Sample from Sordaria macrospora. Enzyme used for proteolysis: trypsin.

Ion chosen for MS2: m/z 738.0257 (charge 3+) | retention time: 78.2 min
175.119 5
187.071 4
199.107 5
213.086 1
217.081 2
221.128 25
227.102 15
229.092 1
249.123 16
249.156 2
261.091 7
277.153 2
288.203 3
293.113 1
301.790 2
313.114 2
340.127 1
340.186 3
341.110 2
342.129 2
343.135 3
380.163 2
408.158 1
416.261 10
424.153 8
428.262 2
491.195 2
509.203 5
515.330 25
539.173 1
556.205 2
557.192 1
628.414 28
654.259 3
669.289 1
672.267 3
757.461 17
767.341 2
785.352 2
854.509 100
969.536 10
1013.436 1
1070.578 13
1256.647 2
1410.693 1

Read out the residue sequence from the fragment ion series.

A precursor at m/z 738.0257 with charge 3+ means a neutral mass of 2211.055 Da.

y series from the C-terminal end, starting value H2O + H+ (19.018):
y1 175.119: +156.101 = R
y2 288.203: +113.084 = L/I
y3 416.261: +128.058 = Q
y4 515.330: +99.069 = V
y5 628.414: +113.084 = L/I
y6 757.461: +129.047 = E
y7 854.509: +97.048 = P
y8 969.536: +115.027 = D
y9 1070.578: +101.042 = T
y? 1256.647: +186.069 = a gap, perhaps W, or A + D, or E + G
Beyond the last y ion, up to the whole peptide (MH+): 955.42 = unidentified residues

b series, N-terminal residue first, counted from a proton (1.007):
b2 249.123: +248.116 = a gap, perhaps F + T
b3 380.163: +131.040 = M
b4 509.203: +129.040 = E
b5 672.267: +163.064 = Y
b6 785.352: +113.085 = L/I
b? 1013.436: +228.084 = a gap, perhaps M + P, or N + N

Across the two ladders, b 785.352 to the complement of y 1256.647: 171.07 = a gap, perhaps G + N
Across the two ladders, b 1013.436 to the complement of y 1256.647: 57.01 = G
Across the two ladders, b 1013.436 to the complement of y 1070.578: 129.06 = E

Together the steps give [248.116 Da]MEYL[171.07 Da]GETDPELVQLR, with each open stretch written as its mass. Each L may be isoleucine.

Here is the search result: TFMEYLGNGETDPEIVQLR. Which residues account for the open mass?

Gap 248.116 -> TF (248.116)
Gap 171.07 -> GN (171.064)
Peptide mass: 2211.052 Da (calculated).

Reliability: 99%
Identified fragments: 175.12 y1, 288.20 y2, 416.26 y3, 515.33 y4, 628.41 y5, 757.46 y6, 854.51 y7, 969.54 y8, 1070.58 y9, 1256.65 y11, 249.12 b2, 380.16 b3, 509.20 b4, 672.27 b5, 785.35 b6, 1013.44 b9, 1410.69 y13-NH3, 491.20 b4-H2O, 654.26 b5-H2O, 767.34 b6-H2O, 221.13 a2, 187.07 int GE, 199.11 int PE-CO, 213.09 int DP, 217.08 int TD, 227.10 int PE, 229.09 int GNG, 261.09 int ME, 277.15 int YL, 293.11 int EY, 340.19 int PEI, 342.13 int DPE, 408.16 int FME, 424.15 int MEY